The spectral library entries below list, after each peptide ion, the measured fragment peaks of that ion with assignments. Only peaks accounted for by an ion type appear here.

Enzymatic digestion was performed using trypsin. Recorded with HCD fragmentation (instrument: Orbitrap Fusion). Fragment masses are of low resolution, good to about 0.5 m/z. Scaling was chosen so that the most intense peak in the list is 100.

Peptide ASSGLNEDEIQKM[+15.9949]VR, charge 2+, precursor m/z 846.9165
175.05|100 (y1)
285.15|76 (b4-H2O)
303.03|42 (b4)
388.20|78 (a5)
416.14|46 (b5)
421.27|60 (y3)
549.25|53 (y4)
639.37|89 (y10++)
659.25|75 (b7)
677.32|81 (y5)
768.10|97 (y13++)
790.50|41 (y6)
919.52|58 (y7)
1034.50|89 (y8)
1035.48|53 (y8 isotope)
1163.57|47 (y9)
1164.53|39 (y9 isotope)
1277.56|96 (y10)
1278.59|51 (y10 isotope)
How sure: 99%